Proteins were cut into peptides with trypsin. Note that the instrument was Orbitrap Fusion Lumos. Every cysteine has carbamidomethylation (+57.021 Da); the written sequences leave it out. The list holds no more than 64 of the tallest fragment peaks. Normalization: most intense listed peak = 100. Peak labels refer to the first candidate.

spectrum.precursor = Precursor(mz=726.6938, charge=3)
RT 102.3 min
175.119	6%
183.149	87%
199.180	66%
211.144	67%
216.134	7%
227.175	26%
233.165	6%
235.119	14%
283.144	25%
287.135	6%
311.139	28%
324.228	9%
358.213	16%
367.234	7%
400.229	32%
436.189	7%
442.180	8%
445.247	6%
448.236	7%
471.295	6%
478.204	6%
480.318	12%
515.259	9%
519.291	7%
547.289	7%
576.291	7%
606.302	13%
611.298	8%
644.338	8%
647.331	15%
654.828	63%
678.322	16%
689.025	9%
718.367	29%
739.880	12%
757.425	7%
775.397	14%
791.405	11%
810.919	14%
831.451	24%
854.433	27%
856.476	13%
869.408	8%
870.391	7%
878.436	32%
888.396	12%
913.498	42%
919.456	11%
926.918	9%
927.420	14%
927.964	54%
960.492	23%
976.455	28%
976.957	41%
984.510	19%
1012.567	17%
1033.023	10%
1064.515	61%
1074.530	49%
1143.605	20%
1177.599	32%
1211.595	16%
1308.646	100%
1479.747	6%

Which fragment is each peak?
175.12 is y1 +R; 400.23 is y4 +AGP; 515.26 is y5 +D; 678.32 is y6 +Y; 791.41 is y7 +L; 878.44 is y8 +S; 1064.52 is y9 +W; 1177.60 is y10 +I; 869.41 is y15^2+; 926.92 is y16^2+ +D; 976.46 is y17^2+ +V; 227.18 is b2 +II; 199.18 is a2; 927.42 is y16^2+ isotope; 976.96 is y17^2+ isotope

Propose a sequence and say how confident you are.
IIVDDDDSKIWSLYDAGPR (0.99)
Apparently also in the isolation window: IPIFSAAGLPHNEIAAQICR [z=3] - 211.14 is b2; 324.23 is b3; 448.24 is y3; 471.30 is b4; 576.29 is y4; 647.33 is y5; 718.37 is y6; 757.43 is b8; 831.45 is y7; 960.49 is y8; 1074.53 is y9; 1211.60 is y10; 1308.65 is y11